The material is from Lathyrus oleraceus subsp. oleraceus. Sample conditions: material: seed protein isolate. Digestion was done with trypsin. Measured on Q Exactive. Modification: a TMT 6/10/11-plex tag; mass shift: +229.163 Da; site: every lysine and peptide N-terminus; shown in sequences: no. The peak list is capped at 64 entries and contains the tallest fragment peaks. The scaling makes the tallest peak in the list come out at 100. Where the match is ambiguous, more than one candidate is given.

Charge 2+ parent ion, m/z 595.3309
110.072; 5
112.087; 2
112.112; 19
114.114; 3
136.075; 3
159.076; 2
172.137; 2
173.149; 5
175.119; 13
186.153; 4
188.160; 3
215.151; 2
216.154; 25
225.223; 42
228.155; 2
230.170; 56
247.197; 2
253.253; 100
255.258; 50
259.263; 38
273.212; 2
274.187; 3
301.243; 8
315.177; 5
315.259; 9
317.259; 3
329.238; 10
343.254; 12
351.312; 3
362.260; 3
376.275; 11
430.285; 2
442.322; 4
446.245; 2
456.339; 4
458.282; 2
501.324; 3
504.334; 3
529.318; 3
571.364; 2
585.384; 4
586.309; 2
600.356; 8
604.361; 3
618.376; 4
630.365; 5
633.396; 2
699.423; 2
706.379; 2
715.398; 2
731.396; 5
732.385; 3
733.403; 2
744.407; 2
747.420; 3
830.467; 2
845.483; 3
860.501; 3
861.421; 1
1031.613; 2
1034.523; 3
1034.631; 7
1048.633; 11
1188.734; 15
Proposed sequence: VEAAMVNAR, fairly high
Bonds covered: 7 of 8
Protein match: NADH dehydrogenase [ubiquinone] iron-sulfur protein 1, mitochondrial (KIW84_053522, A0A9D4WSZ6)
Location: 451-459
Neutral mass: 1188.647 Da
Residues the ladder does not order: N7-A8
Peaks accounted for: 112.087 is imm R-NH3, 175.119 is y1+, 230.170 is tag ion, 301.243 is a1+, 329.238 is b1+, 430.285 is a2+, 458.282 is b2+, 501.324 is a3+, 529.318 is b3+, 600.356 is b4+, 731.396 is b5+, 732.385 is y7+, 830.467 is b6+, 861.421 is y8+